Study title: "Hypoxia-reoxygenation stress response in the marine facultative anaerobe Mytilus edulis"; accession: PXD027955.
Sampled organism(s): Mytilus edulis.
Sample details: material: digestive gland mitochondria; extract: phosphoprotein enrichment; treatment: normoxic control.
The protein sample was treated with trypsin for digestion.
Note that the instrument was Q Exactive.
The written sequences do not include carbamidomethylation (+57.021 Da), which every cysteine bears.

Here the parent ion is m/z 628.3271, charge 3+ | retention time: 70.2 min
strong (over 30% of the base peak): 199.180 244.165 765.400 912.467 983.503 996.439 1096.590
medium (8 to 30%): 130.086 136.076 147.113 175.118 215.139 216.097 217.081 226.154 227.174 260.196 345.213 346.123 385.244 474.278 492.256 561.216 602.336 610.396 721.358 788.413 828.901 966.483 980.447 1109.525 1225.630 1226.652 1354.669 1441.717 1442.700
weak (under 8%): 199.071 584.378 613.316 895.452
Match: LITNSEEIAFYQGNKR
P(correct): 0.99
Formula: C83H131N23O27; Calculated mass: 1881.9585 Da; Matched intensity: 64%; Bond coverage: 11 of 15; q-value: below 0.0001; Protein's organism: Mytilus edulis; Precursor neutral mass: 1881.959 Da; Residues whose order the peaks leave open: T3-N4, G13-K15
Assignments: 983.503 [y8] | 912.467 [y7] | 199.180 [a2] | 765.400 [y6] | 1096.590 [y9] | 1225.630 [y10] | 602.336 [y5] | 136.076 [imm Y] | 474.278 [y4] | 175.118 [y1] | 828.901 [y14++] | 227.174 [b2] | 346.123 [internal SEE] | 216.097 [internal TN] | 1441.717 [y12] | 1354.669 [y11] | 217.081 [internal SE] | 721.358 [y12++] | 215.139 [internal IT] | 492.256 [y8++] | 966.483 [y8-NH3] | 613.316 [y10++] | 199.071 [internal SE-H2O]